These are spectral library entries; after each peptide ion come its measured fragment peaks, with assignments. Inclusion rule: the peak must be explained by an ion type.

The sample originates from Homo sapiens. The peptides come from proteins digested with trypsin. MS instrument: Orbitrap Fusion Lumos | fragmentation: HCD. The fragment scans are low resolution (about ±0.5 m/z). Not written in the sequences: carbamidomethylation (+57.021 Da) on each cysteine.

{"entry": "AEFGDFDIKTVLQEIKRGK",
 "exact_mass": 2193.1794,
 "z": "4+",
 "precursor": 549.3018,
 "MZ": [173.1,201.1,204.1,320.1,488.3,586.8,650.8,706.9,730.3,764.4,858.3,924.4,971.5,1171.6],
 "I": [1.00,0.40,0.10,0.22,0.08,0.17,0.26,0.16,0.22,0.13,0.12,0.18,0.20,0.10],
 "ann": ["a_2","b_2","y_2","a_3","y_4","y_10++","y_11++","y_12++","y_6","y_13++","y_7","y_16++","y_8","y_10"]}
Probability: 99%